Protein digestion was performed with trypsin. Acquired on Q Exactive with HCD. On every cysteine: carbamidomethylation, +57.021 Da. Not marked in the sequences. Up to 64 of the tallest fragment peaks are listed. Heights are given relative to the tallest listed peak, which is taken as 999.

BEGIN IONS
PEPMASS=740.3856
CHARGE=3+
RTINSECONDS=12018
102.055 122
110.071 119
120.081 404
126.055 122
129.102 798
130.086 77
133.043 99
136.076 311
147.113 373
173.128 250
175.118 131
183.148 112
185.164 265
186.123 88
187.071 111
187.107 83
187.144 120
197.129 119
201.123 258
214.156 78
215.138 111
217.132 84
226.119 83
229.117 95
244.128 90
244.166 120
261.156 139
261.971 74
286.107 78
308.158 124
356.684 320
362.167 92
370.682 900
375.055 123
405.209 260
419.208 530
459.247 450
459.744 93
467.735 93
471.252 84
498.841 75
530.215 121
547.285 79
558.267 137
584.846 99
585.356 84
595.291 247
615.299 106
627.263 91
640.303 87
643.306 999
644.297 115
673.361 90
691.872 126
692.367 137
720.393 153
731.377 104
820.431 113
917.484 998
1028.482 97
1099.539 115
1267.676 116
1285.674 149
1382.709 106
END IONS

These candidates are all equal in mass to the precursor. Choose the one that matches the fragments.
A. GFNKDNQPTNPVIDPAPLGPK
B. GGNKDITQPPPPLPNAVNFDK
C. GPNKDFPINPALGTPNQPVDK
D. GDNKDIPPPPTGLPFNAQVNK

D, GDNKDIPPPPTGLPFNAQVNK. Looking at matched b and y ions, we get 2 for A, 1 for B, 1 for C and 13 for D.

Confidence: firm
Ion assignments: 120.081 is F immonium | 129.102 is y1-H2O | 130.086 is y1-NH3 | 147.113 is y1 | 201.123 is int(DI-CO) | 229.117 is int(DI) | 244.128 is y2-NH3 | 261.156 is y2 | 362.167 is b7-NH3(2+) | 370.682 is b7(2+) | 419.208 is b8(2+) | 459.247 is y8(2+) | 467.735 is b9(2+) | 471.252 is y4-NH3 | 530.215 is b5 | 547.285 is int(PPPPTG) | 558.267 is b11-NH3(2+) | 595.291 is b12(2+) | 643.306 is b6 | 673.361 is y6 | 691.872 is y13(2+) | 692.367 is y13(2+) M+1 | 820.431 is y7 | 917.484 is y8 | 1267.676 is y12-H2O | 1382.709 is b14-NH3